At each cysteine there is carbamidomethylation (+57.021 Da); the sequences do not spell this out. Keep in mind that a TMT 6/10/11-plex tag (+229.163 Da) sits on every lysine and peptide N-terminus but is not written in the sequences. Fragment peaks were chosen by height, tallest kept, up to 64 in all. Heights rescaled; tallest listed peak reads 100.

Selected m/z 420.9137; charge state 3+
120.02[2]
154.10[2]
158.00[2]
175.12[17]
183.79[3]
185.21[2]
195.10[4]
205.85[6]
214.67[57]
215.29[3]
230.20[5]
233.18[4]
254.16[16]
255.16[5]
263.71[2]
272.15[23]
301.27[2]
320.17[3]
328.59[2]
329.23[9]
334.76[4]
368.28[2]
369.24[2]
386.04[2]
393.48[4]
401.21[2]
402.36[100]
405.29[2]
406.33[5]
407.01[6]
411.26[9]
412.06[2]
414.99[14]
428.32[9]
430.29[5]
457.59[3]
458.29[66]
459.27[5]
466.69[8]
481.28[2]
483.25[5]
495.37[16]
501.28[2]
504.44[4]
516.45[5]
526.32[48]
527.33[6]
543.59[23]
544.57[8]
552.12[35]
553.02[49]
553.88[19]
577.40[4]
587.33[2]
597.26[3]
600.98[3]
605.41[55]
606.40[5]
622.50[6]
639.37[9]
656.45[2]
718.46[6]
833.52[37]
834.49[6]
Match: VEFIDRPR - high
Mods: only the fixed ones
Formula: C54[13C]4H94N15[15N]O15
Monoisotopic mass: 1259.7189 Da
Precursor mass error: +0.3 ppm
Share of listed intensity explained: 72%
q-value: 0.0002
Protein: BTB/POZ domain-containing protein 2 (BTBD2, Q9BX70)
Peak assignments: {"402.36": "y(6)++", "458.29": "b(2)", "214.67": "y(3)++", "605.41": "b(3)", "526.32": "y(4)-NH3", "833.52": "b(5)", "543.59": "b(7)++", "272.15": "y(2)", "175.12": "y(1)", "254.16": "y(2)-H2O", "495.37": "b(6)++", "414.99": "precursor-H2O+++", "639.37": "y(5)-NH3", "329.23": "b(1)", "411.26": "y(3)-NH3", "428.32": "y(3)", "466.69": "y(7)++", "718.46": "b(4)", "834.49": "b(5) M+1", "527.33": "y(4)-NH3 M+1", "606.40": "b(3) M+1", "430.29": "a(2)", "459.27": "b(2) M+1", "577.40": "a(3)", "301.27": "a(1)", "587.33": "b(3)-H2O", "412.06": "y(3)-NH3 M+1", "656.45": "y(5)", "120.02": "F immonium"}

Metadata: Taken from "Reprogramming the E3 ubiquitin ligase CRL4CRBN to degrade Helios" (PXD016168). The biological source of the sample is Homo sapiens. Conditions of this sample: run type: fraction series; strain: Jurkat; material: cells; health: T-cell acute lymphoblastic leukemia cell line; time: 4 hours; tmt channels: vehicle (DMSO) x3, ALV1 1 µM, ALV2 1 µM; fraction: 24. Digested with trypsin. How were the spectra acquired? On Orbitrap Fusion Lumos, using CID. Fragment m/z values are accurate only to about 0.5.